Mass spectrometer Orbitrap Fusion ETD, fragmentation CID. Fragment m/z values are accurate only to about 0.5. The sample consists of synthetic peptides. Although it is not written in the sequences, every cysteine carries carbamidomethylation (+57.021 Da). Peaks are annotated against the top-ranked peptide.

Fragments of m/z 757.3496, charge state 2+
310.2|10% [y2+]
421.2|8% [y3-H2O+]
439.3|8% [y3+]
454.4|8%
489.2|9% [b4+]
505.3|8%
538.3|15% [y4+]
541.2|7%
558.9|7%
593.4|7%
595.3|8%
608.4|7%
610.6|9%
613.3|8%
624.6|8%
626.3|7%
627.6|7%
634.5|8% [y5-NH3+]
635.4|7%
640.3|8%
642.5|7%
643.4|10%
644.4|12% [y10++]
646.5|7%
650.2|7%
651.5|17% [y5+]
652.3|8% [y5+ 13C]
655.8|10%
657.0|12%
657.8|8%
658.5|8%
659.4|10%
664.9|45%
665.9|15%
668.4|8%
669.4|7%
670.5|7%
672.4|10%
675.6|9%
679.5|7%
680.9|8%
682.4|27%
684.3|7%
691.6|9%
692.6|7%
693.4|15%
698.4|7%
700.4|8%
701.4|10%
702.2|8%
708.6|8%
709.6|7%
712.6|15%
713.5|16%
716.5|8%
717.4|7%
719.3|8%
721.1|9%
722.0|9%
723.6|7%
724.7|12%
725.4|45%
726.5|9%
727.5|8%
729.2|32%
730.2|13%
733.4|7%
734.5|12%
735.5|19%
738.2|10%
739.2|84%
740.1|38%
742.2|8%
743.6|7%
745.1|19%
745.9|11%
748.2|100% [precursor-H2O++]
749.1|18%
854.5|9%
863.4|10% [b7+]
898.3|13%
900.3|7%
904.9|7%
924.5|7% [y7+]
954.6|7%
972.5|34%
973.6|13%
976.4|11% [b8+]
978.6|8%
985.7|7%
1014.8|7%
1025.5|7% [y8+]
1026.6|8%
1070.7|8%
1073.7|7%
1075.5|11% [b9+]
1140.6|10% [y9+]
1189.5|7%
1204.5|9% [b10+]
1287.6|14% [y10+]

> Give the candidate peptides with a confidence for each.
PEM[+15.9949]DTCIIVEYK
Reliability: very high

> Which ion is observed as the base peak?
The m/z 748.2 peak is precursor-H2O++, meaning the whole peptide after loss of water.

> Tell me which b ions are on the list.
b4, b7, b8, b9 and b10.

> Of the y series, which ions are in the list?
y2, y3, y4, y5, y7, y8, y9 and y10.